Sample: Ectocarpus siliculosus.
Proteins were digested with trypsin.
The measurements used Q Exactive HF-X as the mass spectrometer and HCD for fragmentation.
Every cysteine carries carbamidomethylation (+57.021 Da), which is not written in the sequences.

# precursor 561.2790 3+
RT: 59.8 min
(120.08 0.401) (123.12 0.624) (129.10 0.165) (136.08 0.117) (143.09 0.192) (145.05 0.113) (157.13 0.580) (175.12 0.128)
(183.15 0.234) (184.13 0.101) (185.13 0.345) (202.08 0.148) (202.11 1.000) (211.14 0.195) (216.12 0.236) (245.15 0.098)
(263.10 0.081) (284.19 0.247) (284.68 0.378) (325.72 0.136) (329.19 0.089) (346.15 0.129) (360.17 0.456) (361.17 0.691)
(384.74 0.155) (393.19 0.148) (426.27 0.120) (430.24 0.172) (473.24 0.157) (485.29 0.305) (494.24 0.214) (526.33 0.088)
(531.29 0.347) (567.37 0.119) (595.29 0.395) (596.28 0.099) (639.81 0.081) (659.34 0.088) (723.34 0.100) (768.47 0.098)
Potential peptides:
1. ALSNPLFDTQTTAM[Oxidation]R - strong, 90%
Elemental formula: C71H116N20O25S
Calculated mass: 1680.8141 Da
Intensity explained: 34%
Bond coverage: 6 of 14
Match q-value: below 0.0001
From protein: Superoxide dismutase (Esi_0056_0049, D8LPY1)
Protein's organism: Ectocarpus siliculosus
Order not fixed by the main ion series: A1-L2, S3-T9, A13-M14
Marked peaks: 175.12 is y1, 393.19 is y3, 494.24 is y4, 595.29 is y5, 723.34 is y6, 185.13 is b2, 329.19 is y3-CH4SO, 430.24 is y4-CH4SO, 531.29 is y5-CH4SO, 659.34 is y6-CH4SO, 639.81 is y11-H2O^2, 157.13 is a2, 473.24 is PLFD internal, 120.08 is immonium F